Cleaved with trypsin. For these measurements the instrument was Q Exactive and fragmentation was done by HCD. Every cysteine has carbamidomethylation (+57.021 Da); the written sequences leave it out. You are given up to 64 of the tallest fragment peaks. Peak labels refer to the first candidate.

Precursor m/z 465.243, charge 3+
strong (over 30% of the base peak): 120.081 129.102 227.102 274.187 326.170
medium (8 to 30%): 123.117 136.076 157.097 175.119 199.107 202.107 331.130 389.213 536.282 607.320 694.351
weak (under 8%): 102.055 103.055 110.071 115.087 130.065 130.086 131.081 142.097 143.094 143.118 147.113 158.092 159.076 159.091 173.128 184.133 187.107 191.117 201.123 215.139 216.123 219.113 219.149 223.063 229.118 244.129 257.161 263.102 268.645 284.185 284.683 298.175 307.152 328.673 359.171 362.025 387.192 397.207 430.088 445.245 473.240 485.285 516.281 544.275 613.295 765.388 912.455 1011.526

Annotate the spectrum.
{"imm E": 102.055, "imm F": 120.081, "a2": 129.102, "int AS-28": 131.081, "b2": 157.097, "y1-17": 158.092, "int AS": 159.076, "y1": 175.119, "int FA-28": 191.117, "int PE-28": 199.107, "int EV-28": 201.123, "int FA": 219.113, "int PE": 227.102, "int EV": 229.118, "y2-17": 257.161, "int FD": 263.102, "y4^2": 268.645, "y2": 274.187, "int VPE": 326.170, "y3": 389.213, "int PEVF": 473.240, "y4": 536.282, "int PEVFA": 544.275, "y5": 607.320, "y6": 694.351, "y7": 765.388, "y8": 912.455, "y9": 1011.526}

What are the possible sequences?
GVPEVFASAFDVR
Assignment confidence: 99%

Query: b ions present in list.
b2.

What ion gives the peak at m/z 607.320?
That's y5 at m/z 607.320, in other words the last 5 residues (AFDVR), charge 1+.

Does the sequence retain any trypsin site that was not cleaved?
Missed sites: 0.